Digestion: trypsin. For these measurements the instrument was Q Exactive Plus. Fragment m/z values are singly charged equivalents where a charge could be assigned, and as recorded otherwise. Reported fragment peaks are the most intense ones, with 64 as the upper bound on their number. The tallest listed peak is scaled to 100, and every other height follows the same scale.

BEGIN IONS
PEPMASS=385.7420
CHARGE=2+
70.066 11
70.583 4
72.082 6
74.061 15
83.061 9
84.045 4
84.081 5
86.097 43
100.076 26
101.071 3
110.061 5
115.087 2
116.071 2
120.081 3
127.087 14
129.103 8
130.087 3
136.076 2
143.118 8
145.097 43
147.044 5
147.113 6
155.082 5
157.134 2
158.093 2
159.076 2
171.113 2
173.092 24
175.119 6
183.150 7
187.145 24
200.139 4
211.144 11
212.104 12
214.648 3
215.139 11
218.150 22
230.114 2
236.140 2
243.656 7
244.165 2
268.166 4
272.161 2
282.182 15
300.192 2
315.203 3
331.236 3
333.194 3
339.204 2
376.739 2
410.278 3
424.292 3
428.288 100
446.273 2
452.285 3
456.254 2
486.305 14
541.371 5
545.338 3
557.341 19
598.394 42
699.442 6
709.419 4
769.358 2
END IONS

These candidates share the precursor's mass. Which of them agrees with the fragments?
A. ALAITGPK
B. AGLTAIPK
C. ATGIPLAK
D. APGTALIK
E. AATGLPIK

Answer: C (ATGIPLAK). Ion matches (b and y): 3 for A, 5 for B, 10 for C, 2 for D and 2 for E.

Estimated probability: 0.99
Interpreted peaks: imm P = 70.07; imm T = 74.06; imm K-17 = 84.08; imm L/I = 86.10; y1-18 = 129.10; y1-17 = 130.09; GI-28 internal = 143.12; a2 = 145.10; y1 = 147.11; b2-18 = 155.08; TG internal = 159.08; GI internal = 171.11; b2 = 173.09; IP-28 internal = 183.15; y2-18 = 200.14; IP internal = 211.14; b3-18 = 212.10; y4^2+ = 214.65; y2 = 218.15; b3 = 230.11; GIP internal = 268.17; TGI internal = 272.16; PLA internal = 282.18; y3 = 331.24; precursor-18^2+ = 376.74; y4-18 = 410.28; y4 = 428.29; y5 = 541.37; y6 = 598.39; y7 = 699.44